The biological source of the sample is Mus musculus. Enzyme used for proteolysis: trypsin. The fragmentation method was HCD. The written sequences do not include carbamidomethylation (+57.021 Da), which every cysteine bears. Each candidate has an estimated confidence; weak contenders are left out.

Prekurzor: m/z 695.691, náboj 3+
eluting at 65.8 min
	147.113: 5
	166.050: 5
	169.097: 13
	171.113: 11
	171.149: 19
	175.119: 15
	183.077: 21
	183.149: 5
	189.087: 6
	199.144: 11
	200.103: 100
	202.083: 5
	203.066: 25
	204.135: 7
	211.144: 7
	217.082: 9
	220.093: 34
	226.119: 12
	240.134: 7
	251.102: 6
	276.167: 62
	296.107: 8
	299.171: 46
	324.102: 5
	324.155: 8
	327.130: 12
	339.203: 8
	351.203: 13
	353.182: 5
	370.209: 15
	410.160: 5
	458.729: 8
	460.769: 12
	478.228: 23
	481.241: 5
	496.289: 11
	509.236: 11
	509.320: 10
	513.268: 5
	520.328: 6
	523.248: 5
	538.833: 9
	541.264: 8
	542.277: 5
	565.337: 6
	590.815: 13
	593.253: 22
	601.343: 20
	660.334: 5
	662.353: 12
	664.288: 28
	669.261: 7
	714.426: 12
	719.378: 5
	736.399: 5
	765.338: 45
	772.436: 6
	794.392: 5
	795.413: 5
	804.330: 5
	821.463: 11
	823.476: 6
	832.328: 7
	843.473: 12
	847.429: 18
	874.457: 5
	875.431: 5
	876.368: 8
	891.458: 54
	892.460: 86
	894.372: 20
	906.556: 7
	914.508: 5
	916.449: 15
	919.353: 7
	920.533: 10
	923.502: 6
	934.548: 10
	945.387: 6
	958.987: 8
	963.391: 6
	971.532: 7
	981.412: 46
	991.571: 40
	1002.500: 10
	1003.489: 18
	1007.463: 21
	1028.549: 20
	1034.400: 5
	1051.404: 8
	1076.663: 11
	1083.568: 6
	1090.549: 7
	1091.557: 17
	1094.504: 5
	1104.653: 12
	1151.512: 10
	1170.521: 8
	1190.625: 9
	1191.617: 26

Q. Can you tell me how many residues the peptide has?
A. Peptide length = 21 residues.

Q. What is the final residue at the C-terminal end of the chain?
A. It is arginine (R).

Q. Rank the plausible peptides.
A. APAIRPGGTLGLSETADSDTR
Confidence: secure, 99%

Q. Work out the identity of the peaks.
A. 169.097 b2, 175.119 y1, 240.134 b3, 276.167 y2, 478.228 y4, 496.289 b11++, 509.320 b5, 593.253 y5, 664.288 y6, 765.338 y7, 795.413 b17-H2O++, 821.463 b9, 876.368 y8-H2O, 894.372 y8, 906.556 a10, 934.548 b10, 958.987 y19++, 981.412 y9, 991.571 b11, 1076.663 a12, 1094.504 y10, 1104.653 b12, 1151.512 y11
Likely also present: AQVAQPGGDTIFGK (2+, m/z 694.86): 147.113 y1, 200.103 b2, 204.135 y2, 299.171 b3, 351.203 y3, 370.209 b4, 565.337 y5, 891.458 y9, 1090.549 y11